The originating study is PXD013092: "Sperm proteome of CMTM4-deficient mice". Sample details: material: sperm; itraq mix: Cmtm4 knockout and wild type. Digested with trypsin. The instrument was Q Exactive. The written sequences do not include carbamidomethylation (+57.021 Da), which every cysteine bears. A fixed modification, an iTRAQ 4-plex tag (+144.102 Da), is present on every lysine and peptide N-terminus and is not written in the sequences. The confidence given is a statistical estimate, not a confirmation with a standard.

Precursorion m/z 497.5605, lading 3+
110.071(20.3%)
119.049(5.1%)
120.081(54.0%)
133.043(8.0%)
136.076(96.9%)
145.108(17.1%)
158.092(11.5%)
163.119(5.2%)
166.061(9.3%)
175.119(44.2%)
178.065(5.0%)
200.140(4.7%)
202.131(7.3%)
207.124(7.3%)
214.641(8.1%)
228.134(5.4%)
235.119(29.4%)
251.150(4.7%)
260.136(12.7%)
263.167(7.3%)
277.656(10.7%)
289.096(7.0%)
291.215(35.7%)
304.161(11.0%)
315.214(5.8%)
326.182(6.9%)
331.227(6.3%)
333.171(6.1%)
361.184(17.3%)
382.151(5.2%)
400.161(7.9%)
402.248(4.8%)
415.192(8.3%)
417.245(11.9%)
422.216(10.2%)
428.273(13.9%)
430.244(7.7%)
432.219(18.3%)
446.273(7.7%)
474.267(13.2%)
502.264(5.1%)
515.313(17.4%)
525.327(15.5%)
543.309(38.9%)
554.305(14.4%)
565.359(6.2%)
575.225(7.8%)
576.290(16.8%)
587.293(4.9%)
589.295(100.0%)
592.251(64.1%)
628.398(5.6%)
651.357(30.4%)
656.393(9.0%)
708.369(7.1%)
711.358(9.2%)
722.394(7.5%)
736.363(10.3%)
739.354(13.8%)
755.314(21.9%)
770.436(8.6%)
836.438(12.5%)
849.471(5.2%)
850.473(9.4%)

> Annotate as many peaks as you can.
- 175.12: y1 +R
- 304.16: y2 +E
- 432.22: y3 +Q
- 592.25: y4 +C
- 755.31: y5 +Y
- 260.14: b1 +D
- 361.18: b2 +T
- 474.27: b3 +L
- 589.30: b4 +D
- 736.36: b5 +F
- 158.09: y1-NH3
- 415.19: y3-NH3
- 575.23: y4-NH3
- 446.27: a3
- 708.37: a5
- 289.10: internal-CQ
- 120.08: Imm-F
- 133.04: Imm-C(cam)
- 136.08: Imm-Y
- 145.11: intact tag

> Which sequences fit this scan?
1) DTLDFYCQER, probability 0.99